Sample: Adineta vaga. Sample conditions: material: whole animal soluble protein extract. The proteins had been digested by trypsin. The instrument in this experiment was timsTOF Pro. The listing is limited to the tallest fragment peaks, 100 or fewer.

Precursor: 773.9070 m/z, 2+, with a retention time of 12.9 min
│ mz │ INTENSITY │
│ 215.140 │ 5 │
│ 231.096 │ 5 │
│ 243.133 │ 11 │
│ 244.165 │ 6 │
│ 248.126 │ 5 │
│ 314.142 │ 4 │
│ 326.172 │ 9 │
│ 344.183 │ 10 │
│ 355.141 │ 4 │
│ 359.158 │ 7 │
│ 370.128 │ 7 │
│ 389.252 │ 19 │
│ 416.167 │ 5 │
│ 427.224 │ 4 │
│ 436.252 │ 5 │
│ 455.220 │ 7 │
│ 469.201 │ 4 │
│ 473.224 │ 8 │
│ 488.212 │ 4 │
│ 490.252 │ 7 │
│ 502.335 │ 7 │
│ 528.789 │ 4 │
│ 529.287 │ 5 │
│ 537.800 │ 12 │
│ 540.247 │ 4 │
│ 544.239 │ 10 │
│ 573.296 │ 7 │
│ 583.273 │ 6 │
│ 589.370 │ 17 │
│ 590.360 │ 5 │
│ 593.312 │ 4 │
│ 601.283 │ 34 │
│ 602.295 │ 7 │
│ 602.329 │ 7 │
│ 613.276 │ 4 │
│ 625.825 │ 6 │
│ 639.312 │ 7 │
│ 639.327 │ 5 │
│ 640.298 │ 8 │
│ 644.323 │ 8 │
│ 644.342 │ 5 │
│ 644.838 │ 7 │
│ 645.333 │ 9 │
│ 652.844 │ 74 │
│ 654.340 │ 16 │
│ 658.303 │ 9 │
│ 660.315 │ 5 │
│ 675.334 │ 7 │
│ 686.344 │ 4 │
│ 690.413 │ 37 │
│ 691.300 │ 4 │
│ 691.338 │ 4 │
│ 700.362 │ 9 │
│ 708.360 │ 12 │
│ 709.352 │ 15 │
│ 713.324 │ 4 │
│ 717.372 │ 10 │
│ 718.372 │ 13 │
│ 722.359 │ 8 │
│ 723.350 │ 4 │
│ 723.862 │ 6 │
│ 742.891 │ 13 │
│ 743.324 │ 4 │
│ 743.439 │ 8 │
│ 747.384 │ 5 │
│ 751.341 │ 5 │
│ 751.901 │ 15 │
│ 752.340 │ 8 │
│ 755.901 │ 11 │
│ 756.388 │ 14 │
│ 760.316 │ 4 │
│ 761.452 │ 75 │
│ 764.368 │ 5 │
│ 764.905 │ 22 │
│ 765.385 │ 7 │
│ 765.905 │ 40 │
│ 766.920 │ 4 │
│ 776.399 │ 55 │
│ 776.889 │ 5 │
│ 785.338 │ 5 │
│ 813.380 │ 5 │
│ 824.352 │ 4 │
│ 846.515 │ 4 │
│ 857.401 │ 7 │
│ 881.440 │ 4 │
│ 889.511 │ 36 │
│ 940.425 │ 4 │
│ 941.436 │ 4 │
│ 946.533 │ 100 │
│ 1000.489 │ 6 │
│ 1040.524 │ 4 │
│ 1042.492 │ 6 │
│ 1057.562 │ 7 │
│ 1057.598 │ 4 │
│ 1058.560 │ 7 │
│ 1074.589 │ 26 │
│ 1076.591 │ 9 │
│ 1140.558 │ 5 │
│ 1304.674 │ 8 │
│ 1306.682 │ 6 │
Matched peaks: a2 = 215.140, int. ET = 231.096, b2 = 243.133, b3-H2O = 326.172, b3 = 344.183, int. TEQ = 359.158, y3 = 389.252, y8-H2O++ = 436.252, b4-H2O = 455.220, b4 = 473.224, y4 = 502.335, y10-H2O++ = 528.789, y10-NH3++ = 529.287, y10++ = 537.800, b5-H2O = 583.273, y5 = 589.370, y11-H2O++ = 593.312, b5 = 601.283, b6-H2O = 640.298, y12-NH3++ = 644.323, y12++ = 652.844, b6 = 658.303, y6 = 690.413, y13-H2O++ = 708.360, y13++ = 717.372, y7-H2O = 743.439, y7 = 761.452, precursor-H2O++ = 764.905, precursor-NH3++ = 765.385, b8 = 857.401, y8 = 889.511, y9 = 946.533, y10-NH3 = 1057.562, y10-NH3 13C = 1058.560, y10 = 1074.589, b11-H2O = 1140.558, y12 = 1304.674
First choice: LETEQGQATSLGK[+57.0215]K (70%) or something unlisted (30%)
Precursor neutral mass: 1545.799 Da